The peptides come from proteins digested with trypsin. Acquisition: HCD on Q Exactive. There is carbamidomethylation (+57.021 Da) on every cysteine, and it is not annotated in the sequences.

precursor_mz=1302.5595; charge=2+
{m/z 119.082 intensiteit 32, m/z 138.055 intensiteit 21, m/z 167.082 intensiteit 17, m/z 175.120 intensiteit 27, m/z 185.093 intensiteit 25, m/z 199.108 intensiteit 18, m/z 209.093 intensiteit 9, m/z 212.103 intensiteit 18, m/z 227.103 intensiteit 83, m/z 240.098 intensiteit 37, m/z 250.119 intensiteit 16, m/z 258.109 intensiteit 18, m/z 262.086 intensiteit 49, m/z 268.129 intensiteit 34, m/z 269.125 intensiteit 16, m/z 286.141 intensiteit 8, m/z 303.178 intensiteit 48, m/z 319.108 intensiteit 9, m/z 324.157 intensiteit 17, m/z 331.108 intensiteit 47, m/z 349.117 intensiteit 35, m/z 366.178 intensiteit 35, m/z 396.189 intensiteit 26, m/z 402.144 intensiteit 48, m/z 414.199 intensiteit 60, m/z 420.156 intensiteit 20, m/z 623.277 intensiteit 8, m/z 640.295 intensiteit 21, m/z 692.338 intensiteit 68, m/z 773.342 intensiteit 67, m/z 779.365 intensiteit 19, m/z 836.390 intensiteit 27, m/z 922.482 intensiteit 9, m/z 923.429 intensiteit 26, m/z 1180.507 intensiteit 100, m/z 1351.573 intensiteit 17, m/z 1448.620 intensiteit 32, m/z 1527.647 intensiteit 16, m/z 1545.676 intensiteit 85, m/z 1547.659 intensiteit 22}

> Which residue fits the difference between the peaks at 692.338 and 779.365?
Delta = 87.027; match: serine (S) (residue mass 87.032).

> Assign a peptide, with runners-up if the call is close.
TCSAPEPSTQPPGNPCSGSPYEQR, probability 99%

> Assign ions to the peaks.
167.082 (PS-H2O internal), 175.120 (y1), 185.093 (PS internal), 199.108 (PE-CO internal), 209.093 (PE-H2O internal), 212.103 (NP internal), 227.103 (PE internal), 240.098 (EQ-H2O internal), 258.109 (EQ internal), 262.086 (b2), 268.129 (PST-H2O internal), 269.125 (PGN internal), 286.141 (PST internal), 303.178 (y2), 319.108 (CSA internal), 324.157 (PEP internal), 331.108 (b3-H2O), 349.117 (b3), 366.178 (PPGN internal), 402.144 (b4-H2O), 414.199 (PSTQ internal), 420.156 (b4), 640.295 (PEPSTQ internal), 692.338 (y5), 773.342 (y14^2), 779.365 (y6), 836.390 (y7), 923.429 (y8), 1180.507 (y10), 1351.573 (y12), 1448.620 (y13), 1545.676 (y14)

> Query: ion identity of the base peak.
The m/z 1180.507 peak is y10, meaning the last 10 residues (PCSGSPYEQR), charge 1+.

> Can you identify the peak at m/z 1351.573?
m/z 1351.573 is identified as y12, representing the last 12 residues (GNPCSGSPYEQR), charge 1+.

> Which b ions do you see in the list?
b2, b3 and b4.

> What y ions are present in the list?
y1, y2, y5, y6, y7, y8, y10, y12, y13 and y14.